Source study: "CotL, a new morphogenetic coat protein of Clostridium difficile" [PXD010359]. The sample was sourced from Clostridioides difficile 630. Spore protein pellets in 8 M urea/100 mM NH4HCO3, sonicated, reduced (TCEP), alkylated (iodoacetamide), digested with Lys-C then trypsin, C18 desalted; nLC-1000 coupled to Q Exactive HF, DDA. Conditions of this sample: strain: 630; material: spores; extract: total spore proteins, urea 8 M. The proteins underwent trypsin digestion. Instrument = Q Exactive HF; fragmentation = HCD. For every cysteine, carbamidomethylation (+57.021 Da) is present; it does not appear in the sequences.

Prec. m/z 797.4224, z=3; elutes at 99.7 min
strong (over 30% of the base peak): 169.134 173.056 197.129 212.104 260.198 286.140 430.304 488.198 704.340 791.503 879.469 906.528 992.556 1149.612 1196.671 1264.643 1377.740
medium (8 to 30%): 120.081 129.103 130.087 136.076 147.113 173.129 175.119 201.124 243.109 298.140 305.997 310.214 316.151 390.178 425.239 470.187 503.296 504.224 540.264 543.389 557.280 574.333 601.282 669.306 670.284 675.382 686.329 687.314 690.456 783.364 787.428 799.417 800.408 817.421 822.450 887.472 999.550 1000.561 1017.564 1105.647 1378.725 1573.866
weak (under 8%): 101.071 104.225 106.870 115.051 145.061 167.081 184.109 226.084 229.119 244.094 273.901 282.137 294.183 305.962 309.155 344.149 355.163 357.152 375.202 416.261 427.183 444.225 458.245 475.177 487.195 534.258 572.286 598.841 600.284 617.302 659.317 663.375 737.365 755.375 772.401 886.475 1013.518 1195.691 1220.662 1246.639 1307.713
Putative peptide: SLNQNFIPVIDDQDTFIGIIK
Probability correct: 99%
Molecular formula: C109H172N26O34
Theoretical neutral mass: 2389.2529 Da
Error: -3.2 ppm
Intensity explained: 42%
Cleavages seen: 13 of 20
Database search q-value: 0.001
Fragment matches:
y1: 147.113
y2: 260.198
y4: 430.304
y5: 543.389
y6: 690.456
y7: 791.503
y8: 906.528
y10: 1149.612
y11: 1264.643
y12: 1377.740
y14: 1573.866
y14(2+): 787.428
b2: 201.124
b6: 704.340
b7: 817.421
y1-18: 129.103
y1-17: 130.087
y9-17: 1017.564
y11-18: 1246.639
b3-17: 298.140
b6-18: 686.329
b6-17: 687.314
b7-18: 799.417
a2: 173.129
int. IPV: 310.214
int. IDD: 344.149
int. NQN: 357.152
int. NFI: 375.202
int. QNF: 390.178
int. PVID: 425.239
int. NQNF: 504.224
int. PVIDD: 540.264
Q immonium: 101.071
F immonium: 120.081